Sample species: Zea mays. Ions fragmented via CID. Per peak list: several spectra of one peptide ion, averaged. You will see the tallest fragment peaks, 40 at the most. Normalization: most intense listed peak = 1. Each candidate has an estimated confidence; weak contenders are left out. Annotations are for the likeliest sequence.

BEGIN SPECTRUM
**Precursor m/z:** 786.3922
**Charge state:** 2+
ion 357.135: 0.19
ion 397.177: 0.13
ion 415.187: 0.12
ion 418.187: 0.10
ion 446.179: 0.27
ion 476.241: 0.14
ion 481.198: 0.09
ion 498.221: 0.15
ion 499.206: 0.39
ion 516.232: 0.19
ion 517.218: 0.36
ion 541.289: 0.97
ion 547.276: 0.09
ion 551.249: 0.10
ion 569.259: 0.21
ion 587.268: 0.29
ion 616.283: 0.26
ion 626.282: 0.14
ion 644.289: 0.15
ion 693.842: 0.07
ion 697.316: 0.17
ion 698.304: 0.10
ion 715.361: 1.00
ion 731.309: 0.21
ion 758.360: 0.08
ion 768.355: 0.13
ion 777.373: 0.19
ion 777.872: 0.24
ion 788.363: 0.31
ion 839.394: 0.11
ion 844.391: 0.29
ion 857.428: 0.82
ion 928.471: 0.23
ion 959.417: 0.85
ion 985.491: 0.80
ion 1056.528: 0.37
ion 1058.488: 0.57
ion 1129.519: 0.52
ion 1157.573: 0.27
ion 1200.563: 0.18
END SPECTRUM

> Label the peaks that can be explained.
y4 = 476.241 | y5 = 547.276 | y7 = 715.361 | y10 = 928.471 | y11 = 985.491 | y12 = 1056.528 | y13 = 1157.573 | y16(2+) = 693.842 | b5 = 415.187 | b6 = 516.232 | b7 = 587.268 | b8 = 644.289 | b5-H2O = 397.177 | b6-H2O = 498.221 | b6-NH3 = 499.206 | b7-H2O = 569.259 | b8-H2O = 626.282 | b9-H2O = 697.316 | b9-NH3 = 698.304 | b10-H2O = 768.355 | b11-H2O = 839.394 | precursor-H2O(2+) = 777.373 | precursor-NH3(2+) = 777.872

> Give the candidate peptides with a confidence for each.
GQASATAGAAAPAAAETR
Estimated confidence: confident

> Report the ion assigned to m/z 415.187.
That's b5 at m/z 415.187, in other words the first 5 residues (GQASA), charge 1+.

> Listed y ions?
y4, y5, y7, y10, y11, y12, y13 and y16.

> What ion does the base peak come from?
m/z 715.361 is identified as y7, representing the last 7 residues (PAAAETR), charge 1+.